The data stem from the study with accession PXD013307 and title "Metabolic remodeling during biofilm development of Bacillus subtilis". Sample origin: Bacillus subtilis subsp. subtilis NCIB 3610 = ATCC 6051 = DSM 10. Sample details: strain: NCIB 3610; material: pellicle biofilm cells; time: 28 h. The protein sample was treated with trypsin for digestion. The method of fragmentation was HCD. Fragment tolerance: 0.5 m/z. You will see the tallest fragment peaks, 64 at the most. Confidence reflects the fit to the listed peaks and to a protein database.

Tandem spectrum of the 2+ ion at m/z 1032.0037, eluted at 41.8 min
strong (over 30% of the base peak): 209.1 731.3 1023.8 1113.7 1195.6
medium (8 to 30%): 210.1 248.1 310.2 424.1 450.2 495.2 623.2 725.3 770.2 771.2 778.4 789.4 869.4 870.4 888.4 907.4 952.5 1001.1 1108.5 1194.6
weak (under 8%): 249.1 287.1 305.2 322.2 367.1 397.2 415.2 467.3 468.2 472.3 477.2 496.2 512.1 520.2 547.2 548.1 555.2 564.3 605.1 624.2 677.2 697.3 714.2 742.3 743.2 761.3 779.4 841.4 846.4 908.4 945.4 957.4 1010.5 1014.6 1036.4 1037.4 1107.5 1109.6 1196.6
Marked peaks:
mz,ion
322.2,y2+
450.2,y3+
564.3,y4+
677.2,y5+
778.4,y6+
907.4,y7+
1036.4,y8+
1107.5,y9+
1194.6,y10+
209.1,b2+
310.2,b3+
367.1,b4+
424.1,b5+
495.2,b6+
623.2,b7+
770.2,b8+
869.4,b9+
305.2,y2-NH3+
547.2,y4-NH3+
761.3,y6-NH3+
477.2,b6-H2O+
605.1,b7-H2O+
1010.5,b11-NH3+
467.3,a6+
742.3,a8+
841.4,a9+
1023.8,parent-NH3++
624.2,b7+ iso1
779.4,y6+ iso1
908.4,y7+ iso1
Putative IDs:
1. HATGGAQFVSAEETLNQFR (99%)
Mods: none | Error: +2.9 ppm | Backbone bonds with an ion: 16 of 18 | Species: Bacillus subtilis | Residues the ladder does not order: H1-A2, F18-R19